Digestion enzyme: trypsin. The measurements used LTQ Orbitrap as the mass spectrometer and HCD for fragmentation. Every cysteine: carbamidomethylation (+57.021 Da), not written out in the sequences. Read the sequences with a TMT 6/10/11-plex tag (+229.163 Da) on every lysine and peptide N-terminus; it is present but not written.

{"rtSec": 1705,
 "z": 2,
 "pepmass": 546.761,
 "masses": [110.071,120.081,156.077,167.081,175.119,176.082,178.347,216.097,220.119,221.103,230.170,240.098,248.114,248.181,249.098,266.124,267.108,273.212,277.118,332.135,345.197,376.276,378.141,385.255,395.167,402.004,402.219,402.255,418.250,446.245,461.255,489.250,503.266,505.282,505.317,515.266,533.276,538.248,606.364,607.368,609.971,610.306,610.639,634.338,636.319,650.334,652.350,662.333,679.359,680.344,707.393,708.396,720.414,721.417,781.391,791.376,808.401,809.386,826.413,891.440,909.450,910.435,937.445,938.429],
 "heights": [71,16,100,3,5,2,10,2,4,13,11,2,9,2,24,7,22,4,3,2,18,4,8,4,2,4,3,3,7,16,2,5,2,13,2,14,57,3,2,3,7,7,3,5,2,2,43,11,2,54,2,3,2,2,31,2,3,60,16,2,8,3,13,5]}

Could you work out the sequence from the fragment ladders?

Precursor m/z 546.761, charge 2+, neutral mass 1091.507 Da.

The b-ion series, read from the N-terminus, with a start of 1.007 (one proton):
b1 345.197: +344.190 = D with the terminal +229.16
b2 446.245: +101.048 = T
b3 533.276: +87.031 = S
b4 680.344: +147.068 = F
b5 809.386: +129.042 = E
b6 937.445: +128.059 = Q
Subtracting water and the last b ion from MH+: 137.06 = H

Answer: the peptide is DTSFEQH, with calculated mass 1091.509 Da.

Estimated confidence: confident, 98%
Labelled peaks:
y1+: 156.08
immonium H: 110.07
b5+: 809.39
b3+: 533.28
b4+: 680.34
a4+: 652.35
a5+: 781.39
y2-NH3+: 267.11
b1+: 345.20
immonium F: 120.08
b2+: 446.25
b3-H2O+: 515.27
a3+: 505.28
b6+: 937.45
intact tag: 230.17
b4-H2O+: 662.33
a6+: 909.45
y2-H2O+: 266.12
a2+: 418.25
precursor-NH3++: 538.25
int. FE: 277.12
b5-H2O+: 791.38
y3-H2O+: 395.17